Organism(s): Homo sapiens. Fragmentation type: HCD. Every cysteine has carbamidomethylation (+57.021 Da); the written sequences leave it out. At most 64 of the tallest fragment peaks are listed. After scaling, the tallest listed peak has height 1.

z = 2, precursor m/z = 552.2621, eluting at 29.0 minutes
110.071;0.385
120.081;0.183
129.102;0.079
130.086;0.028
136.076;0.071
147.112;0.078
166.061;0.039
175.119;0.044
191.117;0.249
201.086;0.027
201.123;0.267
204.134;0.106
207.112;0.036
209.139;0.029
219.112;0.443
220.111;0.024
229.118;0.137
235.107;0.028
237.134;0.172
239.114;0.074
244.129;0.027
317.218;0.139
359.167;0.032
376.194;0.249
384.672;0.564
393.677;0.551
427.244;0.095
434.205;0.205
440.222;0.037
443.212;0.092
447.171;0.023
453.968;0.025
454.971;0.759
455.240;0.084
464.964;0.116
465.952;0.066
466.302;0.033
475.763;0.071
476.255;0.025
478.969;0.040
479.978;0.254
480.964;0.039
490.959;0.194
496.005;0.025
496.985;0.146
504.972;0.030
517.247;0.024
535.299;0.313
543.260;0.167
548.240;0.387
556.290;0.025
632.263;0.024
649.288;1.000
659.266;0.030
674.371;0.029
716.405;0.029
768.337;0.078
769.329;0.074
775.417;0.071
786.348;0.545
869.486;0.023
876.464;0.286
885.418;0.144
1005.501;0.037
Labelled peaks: {"y6": 649.29, "y7-H2O^2": 384.67, "y7^2": 393.68, "y7": 786.35, "b2": 219.11, "y5": 548.24, "H immonium": 110.07, "y3": 376.19, "a2": 191.12, "y8-H2O^2": 434.21, "F immonium": 120.08, "int(VH)": 237.13, "parent-H2O^2": 543.26, "y8": 885.42, "a4": 427.24, "y8^2": 443.21, "b4": 455.24, "y7-H2O": 768.34, "int(HT)": 239.11, "y7-NH3": 769.33, "y1": 175.12, "y3-NH3": 359.17, "int(VH-CO)": 209.14, "b5": 556.29, "y6-NH3": 632.26}
Leading candidate: AFVHTGDNSR
Match confidence: 0.99
Formula: C46H70N16O16; Precursor error: -5.4 ppm; Explained intensity: 61%; Bonds covered: 6 of 9; Protein match: Anaphase-promoting complex subunit 7 (ANAPC7, Q9UJX3); Position in protein: 210-219; Protein's organism: Homo sapiens; Observed mass: 1102.510 Da; Residues whose order the peaks leave open: A1-F2, G6-D7, N8-S9